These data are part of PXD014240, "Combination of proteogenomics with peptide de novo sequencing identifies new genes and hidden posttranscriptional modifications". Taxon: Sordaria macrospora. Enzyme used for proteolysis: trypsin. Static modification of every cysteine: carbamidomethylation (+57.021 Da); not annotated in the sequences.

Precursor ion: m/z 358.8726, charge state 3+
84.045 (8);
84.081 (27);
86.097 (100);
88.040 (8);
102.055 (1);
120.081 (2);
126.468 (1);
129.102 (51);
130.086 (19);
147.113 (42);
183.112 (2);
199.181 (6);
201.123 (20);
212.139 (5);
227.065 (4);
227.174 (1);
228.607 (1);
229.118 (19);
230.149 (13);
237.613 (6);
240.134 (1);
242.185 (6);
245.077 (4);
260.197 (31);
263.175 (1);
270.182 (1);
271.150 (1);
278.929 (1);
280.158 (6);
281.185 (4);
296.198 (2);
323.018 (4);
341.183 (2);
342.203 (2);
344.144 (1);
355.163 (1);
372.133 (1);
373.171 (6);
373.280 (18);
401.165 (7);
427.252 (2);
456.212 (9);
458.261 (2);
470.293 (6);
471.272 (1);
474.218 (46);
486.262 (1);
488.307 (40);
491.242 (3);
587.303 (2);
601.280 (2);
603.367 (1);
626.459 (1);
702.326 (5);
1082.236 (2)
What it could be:
* TKEDIDLLK (confident)
Molecular formula: C47H83N11O17
Mass error: -0.8 ppm
Intensity explained: 91%
Cleavages seen: 6 of 8
Organism: Sordaria macrospora
Order not fixed by the main ion series: T1-K2, E3-D4
Peaks accounted for: 147.113 = y1, 260.197 = y2, 373.280 = y3, 488.307 = y4, 230.149 = b2, 474.218 = b4, 237.613 = b4²⁺, 587.303 = b5, 702.326 = b6, 129.102 = y1-H2O, 130.086 = y1-NH3, 242.185 = y2-H2O, 470.293 = y4-H2O, 212.139 = b2-H2O, 341.183 = b3-H2O, 456.212 = b4-H2O, 228.607 = b4-H2O²⁺, 199.181 = internal-LL-CO, 201.123 = internal-DI-CO, 227.065 = internal-ED-H2O, 227.174 = internal-LL, 229.118 = internal-DI, 245.077 = internal-ED, 342.203 = internal-IDL, 344.144 = internal-DID, 355.163 = internal-KED-H2O, 373.171 = internal-KED, 84.045 = imm E-H2O, 84.081 = imm K-NH3, 86.097 = imm L/I, 88.040 = imm D, 102.055 = imm E